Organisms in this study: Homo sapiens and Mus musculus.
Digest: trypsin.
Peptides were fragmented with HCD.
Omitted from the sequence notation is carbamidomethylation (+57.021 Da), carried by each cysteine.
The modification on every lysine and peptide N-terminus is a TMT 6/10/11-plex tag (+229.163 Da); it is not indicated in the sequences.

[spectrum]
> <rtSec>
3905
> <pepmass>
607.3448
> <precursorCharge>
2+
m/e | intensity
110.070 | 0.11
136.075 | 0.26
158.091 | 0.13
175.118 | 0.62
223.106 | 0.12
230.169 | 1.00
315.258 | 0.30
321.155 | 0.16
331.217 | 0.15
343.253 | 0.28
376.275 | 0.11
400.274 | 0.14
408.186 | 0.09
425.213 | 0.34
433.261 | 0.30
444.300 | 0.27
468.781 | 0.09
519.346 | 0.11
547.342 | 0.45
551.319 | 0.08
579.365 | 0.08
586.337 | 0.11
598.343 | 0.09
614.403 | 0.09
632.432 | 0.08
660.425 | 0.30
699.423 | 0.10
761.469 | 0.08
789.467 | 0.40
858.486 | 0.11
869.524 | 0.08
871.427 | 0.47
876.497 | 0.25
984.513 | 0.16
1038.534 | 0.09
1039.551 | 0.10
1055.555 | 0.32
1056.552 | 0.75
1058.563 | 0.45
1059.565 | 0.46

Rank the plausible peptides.
IGFIESYR
Confidence in the match: 99%
Could also be: nothing close

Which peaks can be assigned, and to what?
- y1, 175.118
- y3, 425.213
- y7, 871.427
- b1, 343.253
- b2, 400.274
- b3, 547.342
- b4, 660.425
- b5, 789.467
- b6, 876.497
- y1-NH3, 158.091
- y2-NH3, 321.155
- y3-NH3, 408.186
- b6-H2O, 858.486
- a1, 315.258
- a3, 519.346
- a4, 632.432
- a5, 761.469
- imm Y, 136.075
- cleaved tag, 230.169

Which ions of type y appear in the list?
y1, y3 and y7.

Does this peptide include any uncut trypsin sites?
Count: 0.

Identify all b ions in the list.
b1, b2, b3, b4, b5 and b6.

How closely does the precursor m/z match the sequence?
Expected m/z 607.3426; deviation +3.7 ppm.